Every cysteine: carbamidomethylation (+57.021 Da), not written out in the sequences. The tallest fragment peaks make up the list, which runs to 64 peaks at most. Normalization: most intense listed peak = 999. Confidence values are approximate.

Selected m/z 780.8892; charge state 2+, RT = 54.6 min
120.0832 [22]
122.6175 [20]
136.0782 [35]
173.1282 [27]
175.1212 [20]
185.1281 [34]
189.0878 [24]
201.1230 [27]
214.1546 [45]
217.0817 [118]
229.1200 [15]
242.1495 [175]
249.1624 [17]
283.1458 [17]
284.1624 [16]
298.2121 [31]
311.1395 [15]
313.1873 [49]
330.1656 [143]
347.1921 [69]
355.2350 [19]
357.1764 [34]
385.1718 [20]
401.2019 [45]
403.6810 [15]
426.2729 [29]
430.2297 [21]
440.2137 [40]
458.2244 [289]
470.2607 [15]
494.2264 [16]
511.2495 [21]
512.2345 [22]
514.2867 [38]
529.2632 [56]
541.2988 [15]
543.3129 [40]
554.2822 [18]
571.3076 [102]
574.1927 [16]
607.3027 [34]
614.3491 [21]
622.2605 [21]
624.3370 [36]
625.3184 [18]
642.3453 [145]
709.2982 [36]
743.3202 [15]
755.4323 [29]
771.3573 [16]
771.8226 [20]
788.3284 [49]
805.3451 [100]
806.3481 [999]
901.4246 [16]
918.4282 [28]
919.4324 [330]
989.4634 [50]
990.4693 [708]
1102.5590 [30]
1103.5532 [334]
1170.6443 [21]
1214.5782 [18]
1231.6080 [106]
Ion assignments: 185.13 y1 +R(+10.01); 242.15 y2 +G; 622.26 y5 +GCY; 709.30 y6 +S; 806.35 y7 +P; 403.68 y7++; 919.43 y8 +L; 990.47 y9 +A; 1103.55 y10 +I; 1231.61 y11 +Q; 217.08 b2 +TD; 330.17 b3 +I; 458.22 b4 +Q; 571.31 b5 +I; 642.35 b6 +A; 755.43 b7 +L; 901.42 y8-H2O; 1214.58 y11-NH3; 607.30 y11-H2O++; 440.21 b4-H2O; 554.28 b5-NH3; 624.34 b6-H2O; 625.32 b6-NH3; 189.09 a2; 430.23 a4; 543.31 a5; 614.35 a6; 201.12 int. DI-CO; 229.12 int. DI; 298.21 int. IAL; 313.19 int. QIA; 355.24 int. IQI; 357.18 int. DIQ; 426.27 int. IQIA; 470.26 int. DIQI; 136.08 imm. Y
First choice: TDIQIALPSGCYGR(+10.01)
Confidence: 0.99
PTMs: a heavy SILAC label on R14
Formula: C60[13C]6H107N15[15N]4O22S
Error: -0.2 ppm
Matched intensity: 83%
Backbone bonds with an ion: 10 of 13
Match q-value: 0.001
Species: Homo sapiens
Measured neutral mass: 1559.764 Da
Stretches of unproven order: T1-D2, G10-Y12

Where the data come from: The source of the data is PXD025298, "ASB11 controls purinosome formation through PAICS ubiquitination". Sample source (organism): Homo sapiens. Recorded for this sample: material: kidney cells; treatment: proteasome inhibitor MG132; dose: 1 mM; time: 16 hours; medium: SILAC DMEM with 10% dialyzed fetal bovine serum; extract: K-ε-GG ubiquitin remnant peptide enrichment; method: SILAC (heavy Arg10/Lys6 vs light), Orbitrap Elite; silac mix: ASB11 overexpression (heavy) vs empty vector (light). Digestion protease: trypsin. Fragmentation mode: HCD.